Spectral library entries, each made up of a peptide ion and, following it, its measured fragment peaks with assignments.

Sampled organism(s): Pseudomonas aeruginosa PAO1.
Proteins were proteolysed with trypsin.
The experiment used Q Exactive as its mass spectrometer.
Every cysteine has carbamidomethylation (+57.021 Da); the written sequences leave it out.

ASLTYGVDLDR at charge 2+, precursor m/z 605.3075
157.133 = 475 / 159.076 = 154 [b2] / 169.133 = 82 / 173.128 = 101 [int SL-CO] / 175.119 = 633 [y1]
183.112 = 83 [int SL-H2O] / 185.128 = 167 / 187.108 = 107 / 187.143 = 111 [int LT-CO] / 201.122 = 149 [int SL]
215.139 = 135 [int LT] / 229.117 = 107 [int DL] / 237.123 = 84 / 254.149 = 372 [b3-H2O] / 355.200 = 128 [b4-H2O]
373.209 = 112 [b4] / 403.228 = 427 [y3] / 439.380 = 101 / 481.143 = 103 / 518.258 = 393 [y4]
674.346 = 933 [y6] / 837.414 = 782 [y7] / 938.457 = 999 [y8] / 1023.533 = 146
Match probability: 0.99

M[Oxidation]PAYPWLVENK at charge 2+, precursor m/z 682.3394
159.093 = 85 [immonium W] / 169.097 = 131 [int PA] / 173.975 = 74 / 175.118 = 85 / 181.096 = 555 [b2-CH4SO]
217.099 = 132 [a2] / 224.102 = 119 / 226.117 = 124 / 234.123 = 105 / 244.130 = 136 [y2-NH3]
245.095 = 999 [b2] / 252.134 = 385 [b3-CH4SO] / 261.155 = 467 [y2] / 272.173 = 124 / 284.139 = 516 [int PW]
298.122 = 112 [b3-H2O] / 316.133 = 489 [b3] / 332.158 = 137 [int PAY] / 342.143 = 102 / 372.186 = 169 [y3-H2O]
390.199 = 369 [y3] / 397.222 = 703 [int PWL] / 415.195 = 101 [b4-CH4SO] / 451.199 = 100 [a4] / 479.194 = 279 [b4]
489.267 = 401 [y4] / 496.287 = 132 [int PWLV] / 602.348 = 361 [y5] / 650.336 = 118 [prec-CH4SO++] / 650.838 = 123 [prec-CH4SO++ isotope]
788.428 = 111 [y6] / 812.417 = 126 / 885.480 = 963 [y7] / 1048.540 = 399 [y8] / 1216.647 = 121 [y10]
Match probability: 0.99